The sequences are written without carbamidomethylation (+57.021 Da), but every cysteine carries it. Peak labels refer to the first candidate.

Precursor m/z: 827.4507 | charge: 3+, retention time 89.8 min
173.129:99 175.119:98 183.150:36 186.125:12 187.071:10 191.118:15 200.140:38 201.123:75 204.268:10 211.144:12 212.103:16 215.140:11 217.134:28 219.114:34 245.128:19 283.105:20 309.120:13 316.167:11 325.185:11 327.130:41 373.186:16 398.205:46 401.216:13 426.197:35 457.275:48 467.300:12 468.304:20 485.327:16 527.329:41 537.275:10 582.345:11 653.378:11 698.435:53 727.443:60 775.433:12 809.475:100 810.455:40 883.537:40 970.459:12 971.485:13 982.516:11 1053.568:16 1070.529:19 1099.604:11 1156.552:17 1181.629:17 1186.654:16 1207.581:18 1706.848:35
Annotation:
| m/z | ion |
|---|---|
| 175.12 | y1 |
| 200.14 | a2 |
| 527.33 | y5 |
| 727.44 | y7 |
| 883.54 | y9 |
| 1053.57 | b9 |
| 1099.60 | y11 |
| 1181.63 | b10 |
| 1186.65 | y12 |
Match: NIEQLREVAQLSSEGVSLPAIAR
How sure: 0.90
Modifications: none
Formula: C106H182N32O36
Calculated mass: 2479.3395 Da
Mass error: -3.7 ppm
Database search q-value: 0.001
Observed mass: 2479.330 Da
Stretches of unproven order: N1-A9, S13-E14, G15-V16, S17-L18, P19-A22

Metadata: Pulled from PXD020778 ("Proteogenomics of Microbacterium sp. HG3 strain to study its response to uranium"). The specimen is from Microbacterium sp. The sample was digested using trypsin. The data come from Q Exactive HF.